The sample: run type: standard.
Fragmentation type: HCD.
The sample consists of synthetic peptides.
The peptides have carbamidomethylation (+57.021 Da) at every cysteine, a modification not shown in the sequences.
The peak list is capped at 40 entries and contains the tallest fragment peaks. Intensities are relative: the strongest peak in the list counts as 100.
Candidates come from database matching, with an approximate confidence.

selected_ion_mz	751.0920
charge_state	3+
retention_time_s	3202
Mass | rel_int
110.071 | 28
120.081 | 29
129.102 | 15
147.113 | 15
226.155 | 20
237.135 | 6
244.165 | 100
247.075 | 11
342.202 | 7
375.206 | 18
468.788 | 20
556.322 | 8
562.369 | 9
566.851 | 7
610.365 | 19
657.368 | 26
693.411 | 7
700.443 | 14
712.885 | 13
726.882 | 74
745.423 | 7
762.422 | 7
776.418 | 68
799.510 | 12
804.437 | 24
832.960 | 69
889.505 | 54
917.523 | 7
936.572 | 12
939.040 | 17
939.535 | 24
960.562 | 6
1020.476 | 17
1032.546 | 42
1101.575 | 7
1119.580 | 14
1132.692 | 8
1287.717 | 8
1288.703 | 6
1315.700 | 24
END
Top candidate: RATLNTFLDSPVHVLLVMPK
Estimated probability: 0.99
Modified residues: none
Theoretical neutral mass: 2250.2558 Da
Precursor mass error: -0.7 ppm
Share of listed intensity explained: 90%
Backbone bonds with an ion: 14 of 19
Neutral mass: 2250.254 Da
Order not shown by the fragments: R1-N5, P11-V12
Annotation:
| m/z | ion |
|---|---|
| 110.071 | imm(H) |
| 120.081 | imm(F) |
| 129.102 | y1-H2O |
| 147.113 | y1 |
| 226.155 | y2-H2O |
| 237.135 | int. VH |
| 244.165 | y2 |
| 375.206 | y3 |
| 468.788 | y8++ |
| 556.322 | b5 |
| 566.851 | y10++ |
| 610.365 | y11++ |
| 657.368 | b6 |
| 700.443 | y6 |
| 726.882 | b13++ |
| 745.423 | parent-NH3+++ |
| 776.418 | b14++ |
| 799.510 | y7 |
| 804.437 | b7 |
| 832.960 | b15++ |
| 889.505 | b16++ |
| 917.523 | b8 |
| 936.572 | y8 |
| 939.040 | b17++ |
| 939.535 | b17++ iso1 |
| 1032.546 | b9 |
| 1101.575 | b10-H2O |
| 1119.580 | b10 |
| 1132.692 | y10 |
| 1315.700 | b12 |